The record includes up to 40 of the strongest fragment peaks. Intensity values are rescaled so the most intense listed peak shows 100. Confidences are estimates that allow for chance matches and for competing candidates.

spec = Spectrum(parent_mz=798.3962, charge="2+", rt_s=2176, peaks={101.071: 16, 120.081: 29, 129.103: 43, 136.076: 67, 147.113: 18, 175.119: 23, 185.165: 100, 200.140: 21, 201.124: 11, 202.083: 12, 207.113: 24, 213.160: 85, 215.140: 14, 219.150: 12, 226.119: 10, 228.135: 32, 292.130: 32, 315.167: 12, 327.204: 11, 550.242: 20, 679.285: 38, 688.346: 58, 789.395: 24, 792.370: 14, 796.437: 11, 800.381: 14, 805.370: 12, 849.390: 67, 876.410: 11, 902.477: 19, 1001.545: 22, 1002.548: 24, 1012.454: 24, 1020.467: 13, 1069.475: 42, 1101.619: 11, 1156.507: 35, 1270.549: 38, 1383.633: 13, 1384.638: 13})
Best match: LVINSGYGIENC[Carbamidomethyl]TR - confident
Modified residues: carbamidomethylation on C12 | Mass error: +0.3 ppm | Explained intensity: 63% | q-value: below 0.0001 | Measured neutral mass: 1594.778 Da | Residues the ladder does not order: L1-V2, N11-T13
Peaks accounted for: 136.08 immonium Y | 175.12 y1 | 185.17 a2 | 200.14 IN-CO internal | 202.08 NS internal | 213.16 b2 | 228.14 IN internal | 315.17 INS internal | 327.20 VIN internal | 550.24 y4 | 679.29 y5 | 789.40 p-H2O++ | 792.37 y6 | 849.39 y7 | 1012.45 y8 | 1069.48 y9 | 1156.51 y10 | 1270.55 y11 | 1383.63 y12 | 1384.64 y12 13C

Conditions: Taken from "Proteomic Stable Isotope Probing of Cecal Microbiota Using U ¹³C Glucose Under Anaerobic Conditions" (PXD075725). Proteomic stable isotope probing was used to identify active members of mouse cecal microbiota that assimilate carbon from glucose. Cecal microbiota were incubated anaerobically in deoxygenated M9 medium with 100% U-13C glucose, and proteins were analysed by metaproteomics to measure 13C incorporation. The enzyme used for digestion was trypsin. The instrument in this experiment was Orbitrap Fusion Lumos; ions were fragmented by HCD.